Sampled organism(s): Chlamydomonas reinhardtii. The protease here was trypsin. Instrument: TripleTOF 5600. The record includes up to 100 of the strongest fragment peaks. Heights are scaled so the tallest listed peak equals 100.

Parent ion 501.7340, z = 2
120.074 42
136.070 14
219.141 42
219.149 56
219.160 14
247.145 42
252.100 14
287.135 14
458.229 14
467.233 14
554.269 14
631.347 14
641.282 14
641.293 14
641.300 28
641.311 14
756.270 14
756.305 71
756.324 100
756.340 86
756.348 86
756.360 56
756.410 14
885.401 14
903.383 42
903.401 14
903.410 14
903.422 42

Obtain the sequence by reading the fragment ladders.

Given a precursor m/z of 501.7340 and a charge of 2+, the neutral mass equals 1001.453 Da.

y-ion series, C-terminus onward, starting at 19.018 (water plus a proton):
y? 467.233: +448.215 = unidentified residues
y? 554.269: +87.036 = S
y? 641.293: +87.024 = S
y? 756.324: +115.031 = D
y? 903.383: +147.059 = F
Subtracting the last y ion from MH+: 99.08 = V

That gives VFDSS[gap 448.215]; these steps do not settle the rest.

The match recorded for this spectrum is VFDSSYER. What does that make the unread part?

YER weighs 448.207, for the gap of 448.215.
Its calculated mass is 1001.445 Da, and the precursor gives 1001.453.

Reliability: 0.98
Marked peaks: [(219.149, "a2"), (247.145, "b2"), (287.135, "y2-17"), (467.233, "y3"), (554.269, "y4"), (641.293, "y5"), (756.324, "y6"), (903.383, "y7")]